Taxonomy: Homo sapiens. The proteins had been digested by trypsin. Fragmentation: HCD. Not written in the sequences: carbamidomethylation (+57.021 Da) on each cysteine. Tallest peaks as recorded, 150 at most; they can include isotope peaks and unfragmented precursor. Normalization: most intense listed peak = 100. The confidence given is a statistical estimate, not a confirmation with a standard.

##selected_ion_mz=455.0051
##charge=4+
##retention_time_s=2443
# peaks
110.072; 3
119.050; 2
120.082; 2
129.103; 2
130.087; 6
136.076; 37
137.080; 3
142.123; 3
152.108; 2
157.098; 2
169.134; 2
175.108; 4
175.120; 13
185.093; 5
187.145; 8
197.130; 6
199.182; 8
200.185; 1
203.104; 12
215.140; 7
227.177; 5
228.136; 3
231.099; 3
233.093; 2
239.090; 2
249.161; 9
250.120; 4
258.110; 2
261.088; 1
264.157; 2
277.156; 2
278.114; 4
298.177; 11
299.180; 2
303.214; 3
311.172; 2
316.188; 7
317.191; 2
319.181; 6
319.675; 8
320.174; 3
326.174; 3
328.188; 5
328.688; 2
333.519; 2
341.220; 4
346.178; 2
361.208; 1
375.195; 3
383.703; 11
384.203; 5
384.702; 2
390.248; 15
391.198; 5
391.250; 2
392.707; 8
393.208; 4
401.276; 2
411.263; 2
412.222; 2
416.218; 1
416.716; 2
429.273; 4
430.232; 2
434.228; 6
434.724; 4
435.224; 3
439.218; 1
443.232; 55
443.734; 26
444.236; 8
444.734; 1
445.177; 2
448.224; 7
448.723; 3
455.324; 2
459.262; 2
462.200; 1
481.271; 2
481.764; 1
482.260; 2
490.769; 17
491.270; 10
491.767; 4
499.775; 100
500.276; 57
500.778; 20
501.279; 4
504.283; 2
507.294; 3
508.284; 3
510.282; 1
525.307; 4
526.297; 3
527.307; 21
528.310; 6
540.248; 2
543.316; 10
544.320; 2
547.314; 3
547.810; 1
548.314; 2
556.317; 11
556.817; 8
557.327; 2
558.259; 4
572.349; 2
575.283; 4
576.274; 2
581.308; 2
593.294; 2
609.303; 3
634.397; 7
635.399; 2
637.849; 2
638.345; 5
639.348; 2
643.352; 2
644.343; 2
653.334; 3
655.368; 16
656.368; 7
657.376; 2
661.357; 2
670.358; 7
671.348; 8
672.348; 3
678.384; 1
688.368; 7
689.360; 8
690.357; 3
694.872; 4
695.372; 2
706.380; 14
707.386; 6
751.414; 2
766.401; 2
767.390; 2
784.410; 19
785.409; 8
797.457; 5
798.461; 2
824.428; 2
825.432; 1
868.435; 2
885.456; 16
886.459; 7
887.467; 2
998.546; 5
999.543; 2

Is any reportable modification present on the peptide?
Negative.

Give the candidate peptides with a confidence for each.
TTLLNYILTEQHSKR
Confidence: 0.99

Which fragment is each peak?
immonium H (110.072); immonium Y (136.076); immonium Y isotope (137.080); a(2) (175.108); y(1) (175.120); b(2)-18 (185.093); internal-TL-28 (187.145); internal-TL-18 (197.130); internal-LL-28 (199.182); internal-LL-28 isotope (200.185); b(2) (203.104); internal-TL (215.140); internal-LL (227.177); internal-LN (228.136); internal-TE (231.099); internal-YI-28 (249.161); internal-NY-28 (250.120); internal-EQ (258.110); y(4)^2 (264.157); internal-YI (277.156); internal-NY (278.114); b(3)-18 (298.177); b(3)-18 isotope (299.180); y(2) (303.214); b(3) (316.188); b(3) isotope (317.191); y(5)-18^2 (319.181); y(5)-17^2 (319.675); y(5)-17^2 isotope (320.174); y(5)^2 (328.188); y(5)^2 isotope (328.688); y(8)^3 (333.519); internal-LLN (341.220); y(6)-18^2 (383.703); y(6)-18^2 isotope (384.203); y(6)-18^2 2nd isotope (384.702); y(3) (390.248); internal-LNY (391.198); y(3) isotope (391.250); y(6)^2 (392.707); y(6)^2 isotope (393.208); a(4) (401.276); b(4)-18 (411.263); b(4) (429.273); y(7)-18^2 (434.228); y(7)^2 (443.232); y(7)^2 isotope (443.734); y(7)^2 2nd isotope (444.236); y(7)^2 3rd isotope (444.734); y(8)-18^2 (490.769); y(8)-18^2 isotope (491.270); y(8)-18^2 2nd isotope (491.767); y(8)^2 (499.775); y(8)^2 isotope (500.276); y(8)^2 2nd isotope (500.778); y(8)^2 3rd isotope (501.279); internal-LLNY (504.283); y(4)-17 (510.282); b(5)-18 (525.307); y(4) (527.307); y(4) isotope (528.310); b(5) (543.316); b(5) isotope (544.320); y(9)-18^2 (547.314); y(9)^2 (556.317); y(9)^2 isotope (556.817); y(10)^2 (637.849); y(5)-17 (638.345); y(5)-17 isotope (639.348); y(5) (655.368); y(5) isotope (656.368); y(5) 2nd isotope (657.376); a(6) (678.384); b(6)-18 (688.368); b(6)-17 (689.360); y(11)^2 (694.872); y(11)^2 isotope (695.372); b(6) (706.380); b(6) isotope (707.386); y(12)^2 (751.414); y(6)-18 (766.401); y(6)-17 (767.390); y(6) (784.410); y(6) isotope (785.409); y(7)-17 (868.435); y(7) (885.456); y(7) isotope (886.459); y(7) 2nd isotope (887.467); y(8) (998.546); y(8) isotope (999.543)

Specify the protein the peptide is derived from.
Zinc-regulated GTPase metalloprotein activator 1E (ZNG1E, Q5RIA9), residues 56 to 70; it is shared, with other genes numbering 4.

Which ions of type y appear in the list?
y1, y2, y3, y4, y5, y6, y7, y8, y9, y10, y11 and y12.

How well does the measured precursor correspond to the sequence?
Calc. m/z 455.0034, error +3.8 ppm.

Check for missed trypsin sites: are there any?
Yes, 1; the enzyme did not cut after K14.